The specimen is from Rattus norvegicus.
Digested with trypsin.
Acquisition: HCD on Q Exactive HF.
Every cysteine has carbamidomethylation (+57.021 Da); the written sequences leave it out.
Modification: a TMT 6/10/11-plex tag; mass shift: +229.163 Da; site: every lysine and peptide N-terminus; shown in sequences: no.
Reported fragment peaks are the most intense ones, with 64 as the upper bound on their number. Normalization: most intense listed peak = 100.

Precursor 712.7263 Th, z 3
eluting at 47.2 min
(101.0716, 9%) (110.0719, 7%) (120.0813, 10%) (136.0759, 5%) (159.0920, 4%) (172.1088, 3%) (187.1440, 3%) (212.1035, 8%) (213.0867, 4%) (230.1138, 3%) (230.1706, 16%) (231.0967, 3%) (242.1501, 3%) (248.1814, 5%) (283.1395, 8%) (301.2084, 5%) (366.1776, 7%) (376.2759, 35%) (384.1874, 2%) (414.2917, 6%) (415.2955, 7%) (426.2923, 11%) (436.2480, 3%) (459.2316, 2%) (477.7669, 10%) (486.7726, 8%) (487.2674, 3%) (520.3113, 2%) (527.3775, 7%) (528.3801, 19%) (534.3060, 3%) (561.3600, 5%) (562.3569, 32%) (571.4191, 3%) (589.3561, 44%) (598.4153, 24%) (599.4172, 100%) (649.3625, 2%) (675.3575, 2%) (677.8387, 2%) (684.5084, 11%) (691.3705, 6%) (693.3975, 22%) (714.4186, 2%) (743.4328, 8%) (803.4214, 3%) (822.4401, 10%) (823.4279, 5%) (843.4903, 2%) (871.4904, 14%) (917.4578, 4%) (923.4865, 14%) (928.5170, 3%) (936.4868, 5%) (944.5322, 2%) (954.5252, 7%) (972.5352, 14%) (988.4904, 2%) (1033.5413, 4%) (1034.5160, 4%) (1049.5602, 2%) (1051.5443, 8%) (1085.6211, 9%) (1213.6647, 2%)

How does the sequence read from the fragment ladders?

At charge 3+, a precursor m/z of 712.7263 gives a neutral mass of 2135.157 Da.

y-ion ladder, read starting at the C-terminus, from H2O plus a proton (19.018):
y1 376.2759: +357.2581 = K(+229.16)
y2 562.3569: +186.0810 = W
y3 693.3975: +131.0406 = M
y4 822.4401: +129.0426 = E
y5 923.4865: +101.0464 = T
y6 1051.5443: +128.0578 = Q
Mass difference, last y ion to MH+: 1084.62 = an unassigned stretch

b ladder from the N-terminus, baseline proton = 1.007:
b2 426.2923: +425.2850 = a mass that would fit P + V, after taking off the terminal +229.16
b3 589.3561: +163.0638 = Y
b5 743.4328: +154.0767 = a mass that would fit G + P
b6 871.4904: +128.0576 = Q
b7 972.5352: +101.0448 = T
b8 1085.6211: +113.0859 = L/I

These singly charged ions give only part of the sequence: <425.2850>Y<154.0767>QTLQTEMWK. L = Leu or Ile.

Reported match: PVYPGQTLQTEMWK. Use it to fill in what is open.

The gap of 425.2850 is (tmt)-PV, calculated 425.284.
The gap of 154.0767 is PG, calculated 154.074.
Its calculated mass is 2135.149 Da, and the precursor gives 2135.157.

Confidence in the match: 0.99
Fragment assignments:
imm Q 101.0716
imm Y 136.0759
imm W 159.0920
int(QT-H2O) 212.1035
int(TE-H2O) 213.0867
int(QT) 230.1138
cleaved tag 230.1706
int(TE) 231.0967
int(LQ) 242.1501
int(PGQ) 283.1395
y1 376.2759
int(PGQT) 384.1874
b2 426.2923
a3 561.3600
y2 562.3569
b3 589.3561
y3 693.3975
b5 743.4328
y4 822.4401
a6 843.4903
b6 871.4904
y5 923.4865
b7-H2O 954.5252
b7 972.5352
y6-H2O 1033.5413
y6-NH3 1034.5160
y6 1051.5443
b8 1085.6211